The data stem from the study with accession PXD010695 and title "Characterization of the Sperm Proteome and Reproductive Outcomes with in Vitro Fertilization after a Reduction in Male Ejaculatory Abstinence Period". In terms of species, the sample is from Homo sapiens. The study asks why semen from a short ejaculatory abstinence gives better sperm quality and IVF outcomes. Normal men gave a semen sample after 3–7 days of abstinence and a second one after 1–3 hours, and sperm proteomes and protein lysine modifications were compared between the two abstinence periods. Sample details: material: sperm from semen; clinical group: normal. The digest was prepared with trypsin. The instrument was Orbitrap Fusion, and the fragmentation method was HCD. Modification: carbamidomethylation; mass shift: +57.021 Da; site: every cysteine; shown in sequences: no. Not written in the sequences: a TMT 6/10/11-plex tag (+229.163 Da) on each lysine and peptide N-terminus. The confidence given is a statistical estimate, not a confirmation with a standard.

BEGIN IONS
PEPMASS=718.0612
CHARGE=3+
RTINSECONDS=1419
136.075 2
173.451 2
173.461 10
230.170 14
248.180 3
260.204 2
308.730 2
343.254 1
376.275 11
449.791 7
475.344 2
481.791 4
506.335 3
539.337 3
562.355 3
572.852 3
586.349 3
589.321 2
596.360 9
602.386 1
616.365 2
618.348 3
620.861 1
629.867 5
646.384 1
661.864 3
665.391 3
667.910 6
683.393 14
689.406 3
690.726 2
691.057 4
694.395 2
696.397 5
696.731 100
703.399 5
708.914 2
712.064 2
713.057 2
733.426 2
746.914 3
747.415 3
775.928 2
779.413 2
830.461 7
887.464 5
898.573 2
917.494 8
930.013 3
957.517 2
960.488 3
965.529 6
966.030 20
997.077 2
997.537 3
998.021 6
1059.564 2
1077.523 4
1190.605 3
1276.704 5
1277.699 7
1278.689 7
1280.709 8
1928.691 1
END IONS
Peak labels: [(696.731, "p-CH4SO(3+)"), (230.170, "whole tag"), (683.393, "y4"), (376.275, "y1"), (596.360, "y3"), (917.494, "y6"), (830.461, "y5"), (1077.523, "y7"), (481.791, "b4(2+)"), (539.337, "y2"), (1190.605, "y8"), (618.348, "b6(2+)"), (661.864, "b7(2+)"), (136.075, "imm Y"), (712.064, "p-H2O(3+)"), (898.573, "b4-CH4SO")]
What it could be:
* M[+15.9949]KVELCSFSGYK (secure)
Explained intensity: 52%
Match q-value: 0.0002
Protein: Large ribosomal subunit protein eL24 (RPL24, P83731)
Protein's organism: Homo sapiens